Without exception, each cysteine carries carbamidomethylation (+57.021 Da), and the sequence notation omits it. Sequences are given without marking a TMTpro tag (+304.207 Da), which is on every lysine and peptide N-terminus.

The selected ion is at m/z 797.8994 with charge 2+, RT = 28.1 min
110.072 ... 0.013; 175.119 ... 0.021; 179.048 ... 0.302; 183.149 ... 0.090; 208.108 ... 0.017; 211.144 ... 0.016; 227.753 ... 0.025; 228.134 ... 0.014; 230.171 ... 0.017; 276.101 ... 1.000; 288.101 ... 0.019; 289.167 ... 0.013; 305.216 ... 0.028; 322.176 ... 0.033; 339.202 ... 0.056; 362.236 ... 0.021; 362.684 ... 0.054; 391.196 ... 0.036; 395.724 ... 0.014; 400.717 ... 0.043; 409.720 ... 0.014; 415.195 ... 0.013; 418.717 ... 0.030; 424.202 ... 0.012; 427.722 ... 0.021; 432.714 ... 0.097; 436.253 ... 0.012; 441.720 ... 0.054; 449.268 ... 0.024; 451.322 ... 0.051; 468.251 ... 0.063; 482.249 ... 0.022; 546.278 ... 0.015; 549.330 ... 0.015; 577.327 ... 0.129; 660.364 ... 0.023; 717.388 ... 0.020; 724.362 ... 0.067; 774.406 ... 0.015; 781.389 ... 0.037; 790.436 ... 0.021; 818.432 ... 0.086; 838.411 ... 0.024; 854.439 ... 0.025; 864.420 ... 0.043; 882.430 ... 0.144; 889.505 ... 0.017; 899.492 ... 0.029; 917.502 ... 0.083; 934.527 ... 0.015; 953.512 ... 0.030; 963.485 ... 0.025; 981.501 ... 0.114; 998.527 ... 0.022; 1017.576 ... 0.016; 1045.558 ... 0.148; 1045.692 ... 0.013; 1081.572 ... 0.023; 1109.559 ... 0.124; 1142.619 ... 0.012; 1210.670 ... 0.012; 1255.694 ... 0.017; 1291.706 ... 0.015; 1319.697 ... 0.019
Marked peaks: y1 at 179.05, int PI-CO at 183.15, int PI at 211.14, int VQ at 228.13, y2 at 276.10, tag ion at 305.22, int QPI at 339.20, b1 at 362.24, int QPIP at 436.25, b2 at 449.27, a3 at 549.33, b3 at 577.33, b4-CH4SO at 660.36, b5-CH4SO at 717.39, b4 at 724.36, b5 at 781.39, b6-CH4SO at 818.43, a6 at 854.44, b6-H2O at 864.42, b6 at 882.43, b7-CH4SO at 917.50, b7-H2O at 963.49, b7 at 981.50, b8-CH4SO at 1045.56, b8 at 1109.56, b9-CH4SO at 1142.62, b10-CH4SO at 1255.69, a10 at 1291.71, b10 at 1319.70
Ranking: {"GSQM[Oxidation]GTVQPIPC": "99%"}
Mods: oxidation on M4
Calculated monoisotopic mass: 1593.7816 Da
Precursor mass error: +1.7 ppm
Matched intensity: 74%
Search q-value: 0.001
Protein's organism: Homo sapiens
Measured neutral mass: 1593.784 Da

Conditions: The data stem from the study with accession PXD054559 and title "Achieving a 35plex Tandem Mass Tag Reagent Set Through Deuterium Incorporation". The specimen is from Homo sapiens. Recorded for this sample: material: cells. Proteins were subjected to digestion with trypsin. Peptide fragmentation: HCD.